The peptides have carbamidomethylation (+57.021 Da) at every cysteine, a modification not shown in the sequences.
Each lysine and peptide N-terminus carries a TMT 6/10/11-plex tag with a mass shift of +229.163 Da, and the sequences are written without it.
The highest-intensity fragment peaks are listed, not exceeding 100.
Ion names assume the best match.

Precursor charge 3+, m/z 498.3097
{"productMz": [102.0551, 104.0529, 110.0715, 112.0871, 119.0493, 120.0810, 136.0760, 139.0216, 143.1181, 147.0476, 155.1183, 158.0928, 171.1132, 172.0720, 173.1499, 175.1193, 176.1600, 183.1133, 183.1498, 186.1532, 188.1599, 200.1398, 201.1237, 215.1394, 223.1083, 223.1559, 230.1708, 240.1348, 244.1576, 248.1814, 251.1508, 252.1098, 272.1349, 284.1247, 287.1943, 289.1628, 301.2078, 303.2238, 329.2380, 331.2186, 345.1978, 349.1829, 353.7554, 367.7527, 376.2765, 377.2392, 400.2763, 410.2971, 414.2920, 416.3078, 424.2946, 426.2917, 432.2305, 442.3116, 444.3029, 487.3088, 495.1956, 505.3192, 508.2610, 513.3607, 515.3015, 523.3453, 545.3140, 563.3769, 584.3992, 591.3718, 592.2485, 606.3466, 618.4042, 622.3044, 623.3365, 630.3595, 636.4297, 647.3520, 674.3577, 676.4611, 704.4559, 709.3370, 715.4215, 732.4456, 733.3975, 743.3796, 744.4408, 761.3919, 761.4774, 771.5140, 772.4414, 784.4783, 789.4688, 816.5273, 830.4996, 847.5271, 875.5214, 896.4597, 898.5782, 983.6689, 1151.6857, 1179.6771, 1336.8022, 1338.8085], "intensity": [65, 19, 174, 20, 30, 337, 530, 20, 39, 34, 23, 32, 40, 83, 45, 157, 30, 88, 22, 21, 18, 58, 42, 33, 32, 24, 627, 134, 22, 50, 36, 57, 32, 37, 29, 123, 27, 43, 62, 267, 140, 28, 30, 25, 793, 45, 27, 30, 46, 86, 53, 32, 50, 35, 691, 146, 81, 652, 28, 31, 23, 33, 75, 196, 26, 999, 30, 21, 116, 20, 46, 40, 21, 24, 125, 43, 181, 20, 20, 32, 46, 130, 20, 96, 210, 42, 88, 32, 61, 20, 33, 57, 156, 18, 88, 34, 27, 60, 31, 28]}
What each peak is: 376.2765 -> y1 +K, 505.3192 -> y2 +E, 618.4042 -> y3 +L, 732.4456 -> y4 +N, 789.4688 -> y5 +G, 331.2186 -> b1 +T, 444.3029 -> b2 +L, 591.3718 -> b3 +F, 704.4559 -> b4 +I, 761.4774 -> b5 +G, 875.5214 -> b6 +N, 487.3088 -> y2-H2O, 244.1576 -> y2-H2O++, 715.4215 -> y4-NH3, 772.4414 -> y5-NH3, 426.2917 -> b2-H2O, 303.2238 -> a1, 416.3078 -> a2, 563.3769 -> a3, 676.4611 -> a4, 847.5271 -> a6, 143.1181 -> internal IG-CO, 171.1132 -> internal IG, 172.0720 -> internal GN, 102.0551 -> imm(E), 120.0810 -> imm(F), 230.1708 -> cleaved tag
Best hit: TLFIGNLEK
Conf.: 0.99
Modifications: only the fixed ones | Chemical formula: C64[13C]8H119N13[15N]2O18 | Theoretical neutral mass: 1491.9067 Da | Error: +0.4 ppm | Matched intensity: 61% | Bond coverage: 8 of 8 | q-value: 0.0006 | Protein: Msx2-interacting protein (SPEN, Q96T58) | Neutral mass: 1491.907 Da | Residues whose order the peaks leave open: none

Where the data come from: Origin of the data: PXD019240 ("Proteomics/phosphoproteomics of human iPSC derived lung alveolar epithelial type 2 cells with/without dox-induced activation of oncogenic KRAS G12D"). The sample is from Homo sapiens. Sample conditions: strain: iPSC line with NKX2-1 GFP and SFTPC tdTomato reporters; material: iPSC-derived alveolar epithelial type 2 cells; genotype: doxycycline-inducible KRAS G12D in AAVS1; extract: whole proteome; tmt mix: doxycycline vs vehicle. The protease used was trypsin. Instrument = Q Exactive HF-X. Fragments with a clear isotope pattern were recalculated as singly charged ions.